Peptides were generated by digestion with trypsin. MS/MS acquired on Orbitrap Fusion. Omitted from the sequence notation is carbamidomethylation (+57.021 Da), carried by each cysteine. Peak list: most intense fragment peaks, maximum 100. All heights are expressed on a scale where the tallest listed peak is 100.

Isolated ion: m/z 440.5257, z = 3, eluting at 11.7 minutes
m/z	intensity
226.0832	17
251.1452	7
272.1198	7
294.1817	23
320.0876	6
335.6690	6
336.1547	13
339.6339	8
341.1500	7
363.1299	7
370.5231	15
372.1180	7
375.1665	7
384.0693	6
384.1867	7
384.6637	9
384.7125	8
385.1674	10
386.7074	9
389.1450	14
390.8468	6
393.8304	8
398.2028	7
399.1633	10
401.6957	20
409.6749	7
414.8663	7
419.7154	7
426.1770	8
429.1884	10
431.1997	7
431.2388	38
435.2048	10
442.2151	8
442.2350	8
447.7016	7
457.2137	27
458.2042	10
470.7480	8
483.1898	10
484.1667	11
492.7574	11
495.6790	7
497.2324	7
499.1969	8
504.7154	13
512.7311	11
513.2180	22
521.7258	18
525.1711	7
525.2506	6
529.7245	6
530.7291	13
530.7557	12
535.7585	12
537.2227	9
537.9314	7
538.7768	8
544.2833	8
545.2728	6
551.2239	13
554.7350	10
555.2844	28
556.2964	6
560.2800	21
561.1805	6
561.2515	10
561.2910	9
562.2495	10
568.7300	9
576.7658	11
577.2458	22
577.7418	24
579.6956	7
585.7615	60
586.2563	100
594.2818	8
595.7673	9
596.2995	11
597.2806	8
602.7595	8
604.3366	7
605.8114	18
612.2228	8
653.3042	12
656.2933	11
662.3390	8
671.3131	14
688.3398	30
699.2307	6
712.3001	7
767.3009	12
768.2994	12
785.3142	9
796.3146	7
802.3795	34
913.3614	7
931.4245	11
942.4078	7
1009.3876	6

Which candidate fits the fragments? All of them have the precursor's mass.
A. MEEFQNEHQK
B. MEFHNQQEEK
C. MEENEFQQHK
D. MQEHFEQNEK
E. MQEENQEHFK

Selected: E, MQEENQEHFK.

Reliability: 99%
Peak assignments:
m/z 294.1817: y2
m/z 431.2388: y3
m/z 560.2800: y4
m/z 688.3398: y5
m/z 802.3795: y6
m/z 401.6957: y6^2+
m/z 931.4245: y7
m/z 530.7291: y8^2+
m/z 389.1450: b3
m/z 671.3131: y5-17
m/z 335.6690: y5-18^2+
m/z 336.1547: y5-17^2+
m/z 457.2137: y7-18^2+
m/z 521.7258: y8-18^2+
m/z 585.7615: y9-18^2+
m/z 586.2563: y9-17^2+
m/z 372.1180: b3-17